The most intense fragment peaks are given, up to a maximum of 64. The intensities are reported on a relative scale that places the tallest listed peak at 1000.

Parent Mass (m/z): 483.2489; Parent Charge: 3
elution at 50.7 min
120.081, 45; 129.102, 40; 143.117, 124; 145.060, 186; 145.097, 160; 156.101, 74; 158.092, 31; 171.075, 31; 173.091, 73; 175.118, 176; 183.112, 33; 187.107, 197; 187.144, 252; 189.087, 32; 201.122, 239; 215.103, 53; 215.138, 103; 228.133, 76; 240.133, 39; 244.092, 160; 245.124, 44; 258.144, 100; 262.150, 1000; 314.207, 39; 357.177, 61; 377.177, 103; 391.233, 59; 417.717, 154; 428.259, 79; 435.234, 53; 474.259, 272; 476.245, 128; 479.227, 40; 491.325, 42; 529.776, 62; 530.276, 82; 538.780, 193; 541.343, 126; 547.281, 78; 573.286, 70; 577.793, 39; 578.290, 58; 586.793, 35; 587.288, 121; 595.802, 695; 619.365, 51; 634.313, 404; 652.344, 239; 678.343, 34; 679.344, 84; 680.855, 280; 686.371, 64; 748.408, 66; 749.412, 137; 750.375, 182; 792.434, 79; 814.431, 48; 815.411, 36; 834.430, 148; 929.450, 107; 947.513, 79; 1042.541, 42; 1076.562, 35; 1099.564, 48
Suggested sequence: SGLNELK(lac)SAVDSR
Est. probability: 50%
Runners-up: none
Observed mass: 1446.725 Da
Peak annotations: 262.150 = y2; 595.802 = y10(2+); 634.313 = y6; 680.855 = y12(2+); 474.259 = y8(2+); 652.344 = y11(2+); 187.107 = int(VD-28); 538.780 = y9(2+); 145.060 = b2; 175.118 = y1; 244.092 = int(NE); 417.717 = y7(2+); 834.430 = y7; 476.245 = y4; 587.288 = y10-17(2+); 377.177 = y3; 258.144 = b3; 530.276 = int(ELK(lac)S); 947.513 = y8; 547.281 = y5; 228.133 = int(LN); 529.776 = y9-18(2+); 357.177 = int(LNE); 435.234 = y11(3+); 215.103 = int(VD); 814.431 = b7; 245.124 = y2-17; 240.133 = b3-18; 314.207 = int(LK(lac)); 1076.562 = y9; 586.793 = y10-18(2+); 158.092 = y1-17

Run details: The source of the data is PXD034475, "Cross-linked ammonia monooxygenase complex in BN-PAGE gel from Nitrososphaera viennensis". Species sampled: Nitrososphaera viennensis EN76. Sample conditions: strain: EN76; material: membrane protein complex (ammonia monooxygenase band); treatment: DSSO cross-linking; medium: freshwater medium with ammonium chloride and pyruvate, continuous culture; extract: DDM membrane extract, BN-PAGE band 7. The peptides come from proteins digested with trypsin. Instrument used: Q Exactive HF. Fragmentation used: HCD.